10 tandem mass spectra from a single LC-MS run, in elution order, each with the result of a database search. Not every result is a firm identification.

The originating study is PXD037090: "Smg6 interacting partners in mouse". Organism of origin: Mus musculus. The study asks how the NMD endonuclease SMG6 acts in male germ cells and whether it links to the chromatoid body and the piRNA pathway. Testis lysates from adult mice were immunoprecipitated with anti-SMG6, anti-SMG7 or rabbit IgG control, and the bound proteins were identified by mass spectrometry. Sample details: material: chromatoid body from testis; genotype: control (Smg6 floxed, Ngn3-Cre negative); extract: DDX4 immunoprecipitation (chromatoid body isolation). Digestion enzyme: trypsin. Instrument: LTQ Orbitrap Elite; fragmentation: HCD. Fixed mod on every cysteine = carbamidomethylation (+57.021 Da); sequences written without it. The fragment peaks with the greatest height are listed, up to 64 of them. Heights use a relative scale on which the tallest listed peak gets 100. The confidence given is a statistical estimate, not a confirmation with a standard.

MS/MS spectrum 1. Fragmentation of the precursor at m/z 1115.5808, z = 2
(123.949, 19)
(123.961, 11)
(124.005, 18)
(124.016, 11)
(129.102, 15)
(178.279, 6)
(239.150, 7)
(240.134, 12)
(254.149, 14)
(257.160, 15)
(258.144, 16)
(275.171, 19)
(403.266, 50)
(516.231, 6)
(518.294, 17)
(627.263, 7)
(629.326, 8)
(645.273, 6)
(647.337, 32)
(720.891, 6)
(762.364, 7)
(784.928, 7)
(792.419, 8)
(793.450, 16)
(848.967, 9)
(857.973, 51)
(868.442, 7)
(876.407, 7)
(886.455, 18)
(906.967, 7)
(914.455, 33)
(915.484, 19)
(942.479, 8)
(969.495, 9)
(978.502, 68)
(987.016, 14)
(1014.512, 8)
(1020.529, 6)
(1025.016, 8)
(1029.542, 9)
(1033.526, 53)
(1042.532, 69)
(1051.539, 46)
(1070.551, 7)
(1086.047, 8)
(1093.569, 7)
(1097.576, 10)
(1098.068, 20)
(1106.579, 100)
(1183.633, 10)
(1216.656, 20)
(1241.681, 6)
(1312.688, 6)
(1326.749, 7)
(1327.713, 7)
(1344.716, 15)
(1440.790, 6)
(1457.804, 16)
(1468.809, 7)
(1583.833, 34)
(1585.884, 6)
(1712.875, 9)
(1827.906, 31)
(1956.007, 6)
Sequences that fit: not identified
Measured neutral mass: 2229.147 Da

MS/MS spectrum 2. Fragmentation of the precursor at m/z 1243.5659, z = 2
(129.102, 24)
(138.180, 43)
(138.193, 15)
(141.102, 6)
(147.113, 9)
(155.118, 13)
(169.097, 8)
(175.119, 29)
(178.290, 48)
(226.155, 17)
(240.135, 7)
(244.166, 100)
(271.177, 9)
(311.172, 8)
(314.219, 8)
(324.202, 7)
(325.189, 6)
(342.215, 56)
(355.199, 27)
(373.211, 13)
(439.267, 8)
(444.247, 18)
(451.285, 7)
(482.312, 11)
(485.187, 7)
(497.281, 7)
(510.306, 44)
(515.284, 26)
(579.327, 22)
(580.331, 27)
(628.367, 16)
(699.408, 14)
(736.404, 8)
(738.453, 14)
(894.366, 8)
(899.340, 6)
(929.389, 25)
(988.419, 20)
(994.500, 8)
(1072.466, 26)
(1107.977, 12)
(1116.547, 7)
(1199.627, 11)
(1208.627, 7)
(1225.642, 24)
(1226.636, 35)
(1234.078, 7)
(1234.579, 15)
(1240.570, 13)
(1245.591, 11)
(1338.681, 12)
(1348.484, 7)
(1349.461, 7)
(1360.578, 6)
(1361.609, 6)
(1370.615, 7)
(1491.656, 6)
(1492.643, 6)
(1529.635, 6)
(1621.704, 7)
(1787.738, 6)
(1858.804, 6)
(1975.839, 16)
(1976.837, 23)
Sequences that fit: unidentified
Measured neutral mass: 2485.117 Da
A peptide near this m/z would explain some peaks: KAAAPAPEEEMDECEQALAAEPK (2+, m/z 1243.07): y1 147.113, y2 244.166, b3 271.177, b4 342.215, y3 373.211, b5 439.267, y4 444.247, b6 510.306, y5 515.284, y6 628.367, y7 699.408, b8 736.404

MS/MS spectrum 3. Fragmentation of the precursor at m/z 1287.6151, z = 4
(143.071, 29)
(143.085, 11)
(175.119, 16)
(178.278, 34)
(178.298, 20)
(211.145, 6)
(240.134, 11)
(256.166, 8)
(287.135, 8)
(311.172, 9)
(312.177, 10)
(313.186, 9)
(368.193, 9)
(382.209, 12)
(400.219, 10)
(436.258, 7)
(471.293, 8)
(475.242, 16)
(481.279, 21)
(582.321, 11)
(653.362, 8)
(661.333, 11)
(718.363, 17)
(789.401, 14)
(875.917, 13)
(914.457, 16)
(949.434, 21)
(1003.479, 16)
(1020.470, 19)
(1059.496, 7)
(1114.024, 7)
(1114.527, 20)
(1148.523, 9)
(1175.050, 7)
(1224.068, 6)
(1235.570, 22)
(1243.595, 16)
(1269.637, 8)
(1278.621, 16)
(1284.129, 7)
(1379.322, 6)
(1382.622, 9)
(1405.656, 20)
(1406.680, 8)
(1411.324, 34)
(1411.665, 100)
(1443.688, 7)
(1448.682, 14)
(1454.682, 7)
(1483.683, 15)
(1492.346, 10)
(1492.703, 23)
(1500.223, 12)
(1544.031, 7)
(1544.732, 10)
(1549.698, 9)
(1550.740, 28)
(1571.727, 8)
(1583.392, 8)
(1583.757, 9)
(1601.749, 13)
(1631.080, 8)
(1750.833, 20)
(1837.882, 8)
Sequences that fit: no confident match
Measured neutral mass: 5146.431 Da

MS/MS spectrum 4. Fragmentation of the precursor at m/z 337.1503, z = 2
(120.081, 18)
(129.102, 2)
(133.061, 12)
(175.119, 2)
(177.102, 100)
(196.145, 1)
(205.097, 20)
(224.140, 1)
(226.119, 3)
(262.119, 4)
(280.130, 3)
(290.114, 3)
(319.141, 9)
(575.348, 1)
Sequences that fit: no peptide assigned
Measured neutral mass: 672.286 Da

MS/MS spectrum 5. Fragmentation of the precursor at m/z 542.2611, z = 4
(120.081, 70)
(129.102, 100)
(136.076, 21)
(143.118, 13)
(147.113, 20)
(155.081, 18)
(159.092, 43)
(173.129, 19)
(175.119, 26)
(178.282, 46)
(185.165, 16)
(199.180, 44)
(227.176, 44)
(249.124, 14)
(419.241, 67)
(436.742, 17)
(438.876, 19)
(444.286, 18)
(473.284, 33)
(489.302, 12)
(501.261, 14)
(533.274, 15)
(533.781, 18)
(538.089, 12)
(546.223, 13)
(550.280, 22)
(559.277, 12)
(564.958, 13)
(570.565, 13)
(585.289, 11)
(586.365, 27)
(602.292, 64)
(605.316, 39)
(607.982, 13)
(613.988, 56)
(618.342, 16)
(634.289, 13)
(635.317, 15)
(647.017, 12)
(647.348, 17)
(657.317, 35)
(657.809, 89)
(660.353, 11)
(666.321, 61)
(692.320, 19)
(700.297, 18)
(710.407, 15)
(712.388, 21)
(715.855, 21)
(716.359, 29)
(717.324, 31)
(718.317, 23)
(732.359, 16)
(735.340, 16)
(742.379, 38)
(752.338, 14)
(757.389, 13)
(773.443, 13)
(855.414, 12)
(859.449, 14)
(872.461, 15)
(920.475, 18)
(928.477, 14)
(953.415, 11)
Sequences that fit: no reliable match
Measured neutral mass: 2165.015 Da

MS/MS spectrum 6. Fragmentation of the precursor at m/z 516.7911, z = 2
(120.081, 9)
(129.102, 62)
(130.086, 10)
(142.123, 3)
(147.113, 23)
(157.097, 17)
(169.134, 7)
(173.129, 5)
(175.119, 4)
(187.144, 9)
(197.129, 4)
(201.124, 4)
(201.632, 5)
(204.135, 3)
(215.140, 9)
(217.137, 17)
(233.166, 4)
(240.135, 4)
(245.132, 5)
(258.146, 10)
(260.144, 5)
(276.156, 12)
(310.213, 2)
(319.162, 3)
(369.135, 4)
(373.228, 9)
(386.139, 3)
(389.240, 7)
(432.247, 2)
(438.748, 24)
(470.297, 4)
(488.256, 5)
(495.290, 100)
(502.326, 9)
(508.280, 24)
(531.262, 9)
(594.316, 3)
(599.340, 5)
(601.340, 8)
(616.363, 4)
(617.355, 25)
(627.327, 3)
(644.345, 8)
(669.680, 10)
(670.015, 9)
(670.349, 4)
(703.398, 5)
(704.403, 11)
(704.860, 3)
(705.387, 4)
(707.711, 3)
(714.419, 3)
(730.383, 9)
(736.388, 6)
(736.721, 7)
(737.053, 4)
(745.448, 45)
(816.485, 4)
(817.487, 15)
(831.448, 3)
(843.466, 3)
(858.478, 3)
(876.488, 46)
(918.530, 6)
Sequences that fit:
1) KETERIEK | 35%
2) KLIDEMVGK | 5%
Measured neutral mass: 1031.568 Da
Peak identities, taking the likeliest candidate:
- 129.102: y1-H2O
- 130.086: y1-NH3
- 147.113: y1
- 240.135: b2-H2O
- 258.146: b2
- 276.156: y2
- 389.240: y3
- 508.280: precursor-NH3++

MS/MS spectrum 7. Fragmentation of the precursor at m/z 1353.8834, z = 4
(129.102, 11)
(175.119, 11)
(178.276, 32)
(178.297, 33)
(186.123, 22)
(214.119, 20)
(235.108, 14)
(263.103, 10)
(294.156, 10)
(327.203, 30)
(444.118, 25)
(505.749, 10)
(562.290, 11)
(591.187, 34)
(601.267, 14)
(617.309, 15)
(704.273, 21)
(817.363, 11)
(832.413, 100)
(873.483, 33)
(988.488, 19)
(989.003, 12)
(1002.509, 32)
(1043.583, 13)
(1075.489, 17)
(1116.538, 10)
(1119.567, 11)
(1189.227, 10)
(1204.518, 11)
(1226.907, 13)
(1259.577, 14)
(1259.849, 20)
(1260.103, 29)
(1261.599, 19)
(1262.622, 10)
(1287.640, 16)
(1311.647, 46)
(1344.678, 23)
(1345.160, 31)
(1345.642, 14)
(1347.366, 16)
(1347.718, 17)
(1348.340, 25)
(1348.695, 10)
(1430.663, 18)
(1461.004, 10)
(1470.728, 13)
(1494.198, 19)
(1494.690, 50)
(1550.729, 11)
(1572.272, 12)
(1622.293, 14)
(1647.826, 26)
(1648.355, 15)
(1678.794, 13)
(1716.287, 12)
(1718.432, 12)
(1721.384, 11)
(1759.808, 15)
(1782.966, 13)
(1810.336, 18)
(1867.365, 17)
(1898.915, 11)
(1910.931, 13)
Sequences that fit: unidentified
Measured neutral mass: 5411.504 Da

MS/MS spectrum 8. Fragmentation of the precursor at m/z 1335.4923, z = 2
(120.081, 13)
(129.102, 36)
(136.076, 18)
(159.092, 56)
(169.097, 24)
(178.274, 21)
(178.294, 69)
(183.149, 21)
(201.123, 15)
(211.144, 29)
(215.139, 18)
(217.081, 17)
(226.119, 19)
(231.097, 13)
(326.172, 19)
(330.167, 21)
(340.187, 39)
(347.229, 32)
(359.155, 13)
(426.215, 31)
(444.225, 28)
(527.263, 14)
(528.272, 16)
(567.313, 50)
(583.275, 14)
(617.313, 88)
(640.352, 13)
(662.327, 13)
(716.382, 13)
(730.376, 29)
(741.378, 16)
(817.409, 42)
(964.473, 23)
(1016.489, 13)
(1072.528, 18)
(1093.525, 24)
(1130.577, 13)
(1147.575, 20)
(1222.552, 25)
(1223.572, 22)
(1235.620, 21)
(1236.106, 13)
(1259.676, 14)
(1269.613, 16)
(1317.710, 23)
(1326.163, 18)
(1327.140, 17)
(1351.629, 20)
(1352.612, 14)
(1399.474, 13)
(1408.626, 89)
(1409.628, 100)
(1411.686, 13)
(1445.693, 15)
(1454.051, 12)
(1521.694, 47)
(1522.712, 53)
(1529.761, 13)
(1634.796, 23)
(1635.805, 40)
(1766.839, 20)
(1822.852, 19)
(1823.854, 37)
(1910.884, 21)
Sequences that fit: unassigned
Measured neutral mass: 2668.970 Da
A peptide near this m/z would explain some peaks: IGWSLTTSGMLLGEEEFSYGYSLK (2+, m/z 1334.65): y3 347.229, b4 444.225, y5 567.313, y6 730.376, y7 817.409, y8 964.473, y9 1093.525, b11 1147.575, y12 1408.626, y14 1634.796, y16 1822.852

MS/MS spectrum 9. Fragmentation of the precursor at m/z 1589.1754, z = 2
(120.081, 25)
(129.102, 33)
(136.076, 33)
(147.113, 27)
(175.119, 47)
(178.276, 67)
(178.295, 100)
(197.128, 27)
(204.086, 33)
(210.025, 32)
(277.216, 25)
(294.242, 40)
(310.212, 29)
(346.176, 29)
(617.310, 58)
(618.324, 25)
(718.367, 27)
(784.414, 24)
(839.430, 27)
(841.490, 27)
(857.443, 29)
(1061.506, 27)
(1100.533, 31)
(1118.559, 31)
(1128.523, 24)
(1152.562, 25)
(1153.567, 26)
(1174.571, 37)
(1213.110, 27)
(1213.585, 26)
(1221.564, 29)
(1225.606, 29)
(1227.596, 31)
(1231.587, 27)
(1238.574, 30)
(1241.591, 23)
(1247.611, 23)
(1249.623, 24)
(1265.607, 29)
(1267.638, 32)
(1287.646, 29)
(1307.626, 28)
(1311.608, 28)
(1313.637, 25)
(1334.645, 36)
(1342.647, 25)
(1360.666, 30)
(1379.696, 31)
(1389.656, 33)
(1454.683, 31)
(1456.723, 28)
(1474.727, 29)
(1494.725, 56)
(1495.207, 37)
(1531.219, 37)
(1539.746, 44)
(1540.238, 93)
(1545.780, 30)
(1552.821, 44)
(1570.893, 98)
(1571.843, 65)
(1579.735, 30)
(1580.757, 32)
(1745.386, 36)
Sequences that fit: unassigned
Measured neutral mass: 3176.336 Da

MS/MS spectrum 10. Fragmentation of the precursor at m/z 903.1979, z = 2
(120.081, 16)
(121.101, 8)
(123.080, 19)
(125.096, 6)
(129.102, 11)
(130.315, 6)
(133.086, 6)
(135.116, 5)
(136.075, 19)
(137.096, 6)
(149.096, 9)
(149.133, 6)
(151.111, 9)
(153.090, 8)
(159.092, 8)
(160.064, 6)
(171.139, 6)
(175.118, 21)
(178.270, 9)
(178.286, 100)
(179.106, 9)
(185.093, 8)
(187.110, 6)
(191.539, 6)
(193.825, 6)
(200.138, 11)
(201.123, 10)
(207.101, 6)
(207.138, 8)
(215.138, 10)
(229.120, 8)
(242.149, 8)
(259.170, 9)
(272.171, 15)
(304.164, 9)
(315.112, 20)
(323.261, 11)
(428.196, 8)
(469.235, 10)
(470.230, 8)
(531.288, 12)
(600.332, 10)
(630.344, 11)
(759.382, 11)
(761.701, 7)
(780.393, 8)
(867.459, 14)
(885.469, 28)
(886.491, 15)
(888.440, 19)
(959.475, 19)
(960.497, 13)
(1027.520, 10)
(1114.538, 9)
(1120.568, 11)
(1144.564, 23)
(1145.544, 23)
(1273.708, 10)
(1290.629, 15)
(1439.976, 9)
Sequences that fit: no confident match
Measured neutral mass: 1804.381 Da
A peptide near this m/z would explain some peaks: ASGASILSTLANLEGEETFEVTMLGQAEEVVQER (4+, m/z 902.95): y1 175.118, y2 304.164, y4 531.288, b7 600.332, y7 888.440, y8 959.475, y10 1144.564